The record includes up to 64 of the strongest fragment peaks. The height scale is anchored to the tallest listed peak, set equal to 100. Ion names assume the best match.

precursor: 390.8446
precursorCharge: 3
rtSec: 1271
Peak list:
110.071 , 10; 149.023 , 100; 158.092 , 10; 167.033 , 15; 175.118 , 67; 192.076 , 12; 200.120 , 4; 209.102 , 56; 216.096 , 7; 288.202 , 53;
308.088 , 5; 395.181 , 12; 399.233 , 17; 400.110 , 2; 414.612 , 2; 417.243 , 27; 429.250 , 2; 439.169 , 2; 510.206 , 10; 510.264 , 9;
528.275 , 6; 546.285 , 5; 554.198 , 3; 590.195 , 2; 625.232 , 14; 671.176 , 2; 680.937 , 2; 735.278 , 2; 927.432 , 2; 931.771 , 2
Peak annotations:
mz,ion
175.12,y1 +R
288.20,y2 +L
417.24,y3 +E
546.29,y4 +E
209.10,b2 +AH
395.18,b3 +W
510.21,b4 +D
625.23,b5 +D
158.09,y1-NH3
399.23,y3-H2O
200.12,y3-H2O++
528.28,y4-H2O
439.17,internal HWD
554.20,internal HWDD
110.07,imm(H)
Rank 1: AHWDDEELR
Chance of being right: 99%
Elemental formula: C50H71N15O18
Theoretical neutral mass: 1169.5102 Da
Matched intensity: 64%
Order not shown by the fragments: A1-H2

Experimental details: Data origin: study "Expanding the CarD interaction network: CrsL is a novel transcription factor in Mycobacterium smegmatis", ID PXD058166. organism=Mycolicibacterium smegmatis. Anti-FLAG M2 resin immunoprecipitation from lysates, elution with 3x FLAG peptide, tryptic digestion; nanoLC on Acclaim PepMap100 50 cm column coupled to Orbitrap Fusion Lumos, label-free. Sample details: material: cells; genotype: CarD-FLAG; treatment: anhydrotetracycline induction; dose: 1 ng/mL anhydrotetracycline; time: stationary phase (24 h); medium: Middlebrook 7H9 with 0.2% glycerol and 0.05% Tween 80; extract: anti-FLAG immunoprecipitation eluate. Proteolysis: trypsin. Fragment spectra were generated by HCD and measured on Orbitrap Fusion Lumos.